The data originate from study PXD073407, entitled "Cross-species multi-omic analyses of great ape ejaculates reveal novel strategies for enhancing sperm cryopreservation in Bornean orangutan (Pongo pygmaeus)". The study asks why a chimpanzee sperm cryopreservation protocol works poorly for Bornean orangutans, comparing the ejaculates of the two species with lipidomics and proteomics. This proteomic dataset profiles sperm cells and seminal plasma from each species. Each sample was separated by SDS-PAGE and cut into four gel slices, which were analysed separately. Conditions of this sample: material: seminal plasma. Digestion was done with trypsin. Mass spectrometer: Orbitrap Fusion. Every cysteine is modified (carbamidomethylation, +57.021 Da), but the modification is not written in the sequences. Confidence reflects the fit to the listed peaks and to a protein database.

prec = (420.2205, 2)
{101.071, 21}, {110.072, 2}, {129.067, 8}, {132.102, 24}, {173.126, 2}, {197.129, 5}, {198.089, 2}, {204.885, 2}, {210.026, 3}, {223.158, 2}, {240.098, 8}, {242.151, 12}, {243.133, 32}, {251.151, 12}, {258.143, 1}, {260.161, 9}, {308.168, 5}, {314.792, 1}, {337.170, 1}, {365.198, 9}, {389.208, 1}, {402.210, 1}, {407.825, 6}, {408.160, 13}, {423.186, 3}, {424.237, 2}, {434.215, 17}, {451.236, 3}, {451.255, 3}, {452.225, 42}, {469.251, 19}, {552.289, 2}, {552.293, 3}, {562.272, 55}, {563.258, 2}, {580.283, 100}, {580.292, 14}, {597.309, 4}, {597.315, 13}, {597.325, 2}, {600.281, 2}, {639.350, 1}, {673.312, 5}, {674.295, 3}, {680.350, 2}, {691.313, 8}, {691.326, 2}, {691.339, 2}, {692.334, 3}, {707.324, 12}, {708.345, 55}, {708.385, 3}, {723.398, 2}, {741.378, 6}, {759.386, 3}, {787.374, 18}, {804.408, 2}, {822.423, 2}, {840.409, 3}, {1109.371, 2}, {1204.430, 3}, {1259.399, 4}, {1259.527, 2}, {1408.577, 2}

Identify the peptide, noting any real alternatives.
1. HLGGSQQL | 0.99

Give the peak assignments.
mz,ion
580.28,b6
708.35,b7
562.27,b6-H2O
452.23,b5
243.13,y2-NH3
132.10,y1
101.07,immonium Q
434.22,b5-H2O
242.15,y2-H2O
251.15,b2
365.20,b4
260.16,y2
691.31,b7-NH3
308.17,b3
680.35,a7
563.26,b6-NH3
552.29,a6
223.16,a2
110.07,immonium H

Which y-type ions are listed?
y1 and y2.

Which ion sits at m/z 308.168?
That's b3 at m/z 308.168, in other words the first 3 residues (HLG), charge 1+.

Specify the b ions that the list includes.
b2, b3, b4, b5, b6 and b7.

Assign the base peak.
For m/z 580.283, the assignment is b6: the first 6 residues (HLGGSQ), charge 1+.